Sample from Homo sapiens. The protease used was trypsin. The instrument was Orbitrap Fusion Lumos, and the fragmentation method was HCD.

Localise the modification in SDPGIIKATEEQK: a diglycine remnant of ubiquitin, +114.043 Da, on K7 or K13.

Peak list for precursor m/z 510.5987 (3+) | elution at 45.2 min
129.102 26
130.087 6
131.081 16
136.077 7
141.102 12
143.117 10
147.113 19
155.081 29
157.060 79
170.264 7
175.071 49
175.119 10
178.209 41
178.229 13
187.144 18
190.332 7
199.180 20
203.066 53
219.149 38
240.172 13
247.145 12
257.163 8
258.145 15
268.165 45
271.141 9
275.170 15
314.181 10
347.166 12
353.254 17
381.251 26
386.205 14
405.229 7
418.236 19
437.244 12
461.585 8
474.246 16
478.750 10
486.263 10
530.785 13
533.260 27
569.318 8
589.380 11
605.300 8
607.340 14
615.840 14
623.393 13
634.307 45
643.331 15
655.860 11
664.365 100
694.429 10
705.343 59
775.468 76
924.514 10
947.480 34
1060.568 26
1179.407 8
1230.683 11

Site assignment: K7 (SDPGIIK(+114.04)ATEEQK). y4+ at 533.260, y5+ at 634.307 and y6+ at 705.343 can be explained by K7 but not by K13.

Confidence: confident
Peak assignments: y1+ at 147.113, y2+ at 275.170, y4+ at 533.260, y5+ at 634.307, y6+ at 705.343, y7+ at 947.480, y7++ at 474.246, y8+ at 1060.568, y8++ at 530.785, y10+ at 1230.683, y10++ at 615.840, y11++ at 664.365, b2+ at 203.066, y1-H2O+ at 129.102, y1-NH3+ at 130.087, y2-H2O+ at 257.163, y2-NH3+ at 258.145, y3-H2O+ at 386.205, y11-NH3++ at 655.860, a2+ at 175.071, internal-PG at 155.081, internal-PGI at 268.165, internal-K(+114.04)A at 314.181, internal-PGII at 381.251, internal-PGIIK(+114.04) at 623.393, internal-PGIIK(+114.04)A at 694.429